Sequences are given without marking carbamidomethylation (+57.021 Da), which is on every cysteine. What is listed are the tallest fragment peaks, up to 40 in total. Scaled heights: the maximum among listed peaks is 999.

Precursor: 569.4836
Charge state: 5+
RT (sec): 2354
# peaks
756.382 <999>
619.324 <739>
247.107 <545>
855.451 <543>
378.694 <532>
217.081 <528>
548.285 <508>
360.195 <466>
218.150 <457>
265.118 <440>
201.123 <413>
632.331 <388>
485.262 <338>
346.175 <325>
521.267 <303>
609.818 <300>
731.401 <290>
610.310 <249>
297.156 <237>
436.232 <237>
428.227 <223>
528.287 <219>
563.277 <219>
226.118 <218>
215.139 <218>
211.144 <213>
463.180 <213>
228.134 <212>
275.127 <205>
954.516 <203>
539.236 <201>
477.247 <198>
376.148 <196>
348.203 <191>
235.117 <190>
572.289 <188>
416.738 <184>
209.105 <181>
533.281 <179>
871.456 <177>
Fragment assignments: 218.150 is y2 +AK, 477.247 is y4 +CV, 855.451 is y8, 428.227 is y8++, 954.516 is y9 +V, 528.287 is y10++ +T, 609.818 is y11++ +Y, 533.281 is b5, 201.123 is y2-NH3, 572.289 is b11-H2O++, 348.203 is internal PIH, 485.262 is internal PIHH, 632.331 is internal PIHHF, 731.401 is internal PIHHFV
Sequence: GQPIHHFVGTSTFSEYTVIHAGCVAK
Estimated confidence: probable, 90%
Mods: only the fixed ones
Formula: C128H191N35O37S
Theoretical neutral mass: 2842.3861 Da
Error: -1.6 ppm
Intensity explained: 32%
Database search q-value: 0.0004
Observed mass: 2842.382 Da

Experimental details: The digest was prepared with trypsin. Precursors were fragmented using HCD.